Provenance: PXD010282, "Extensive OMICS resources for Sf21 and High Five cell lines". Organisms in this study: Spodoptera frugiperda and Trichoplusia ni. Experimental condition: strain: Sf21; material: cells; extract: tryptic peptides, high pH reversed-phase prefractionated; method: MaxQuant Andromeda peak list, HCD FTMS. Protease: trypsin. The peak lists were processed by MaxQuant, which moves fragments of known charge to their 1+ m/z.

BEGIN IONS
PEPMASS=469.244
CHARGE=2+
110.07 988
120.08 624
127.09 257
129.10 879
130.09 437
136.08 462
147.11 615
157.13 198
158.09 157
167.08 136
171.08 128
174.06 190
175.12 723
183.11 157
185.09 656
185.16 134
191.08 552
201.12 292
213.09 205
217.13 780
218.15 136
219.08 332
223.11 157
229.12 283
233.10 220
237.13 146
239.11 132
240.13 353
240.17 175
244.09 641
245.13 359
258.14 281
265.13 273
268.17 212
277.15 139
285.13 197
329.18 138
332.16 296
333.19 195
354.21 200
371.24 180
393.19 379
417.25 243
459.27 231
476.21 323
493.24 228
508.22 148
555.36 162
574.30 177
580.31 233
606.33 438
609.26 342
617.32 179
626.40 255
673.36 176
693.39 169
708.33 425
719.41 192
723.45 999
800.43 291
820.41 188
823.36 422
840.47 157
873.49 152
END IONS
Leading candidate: M(ox)AILW(diox)QK - 90%
Mods: oxidation on M1 and dioxidation on W5
Share of listed intensity explained: 24%
Bond coverage: 4 of 6
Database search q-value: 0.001
Residues whose order the peaks leave open: M1-A2, W5-Q6
What each peak is: 129.10 = y1-H2O | 130.09 = y1-NH3 | 147.11 = y1 | 191.08 = a2 | 219.08 = b2 | 258.14 = y2-NH3 | 268.17 = b3-CH4SO | 332.16 = b3 | 476.21 = y3-NH3 | 493.24 = y3 | 606.33 = y4 | 719.41 = y5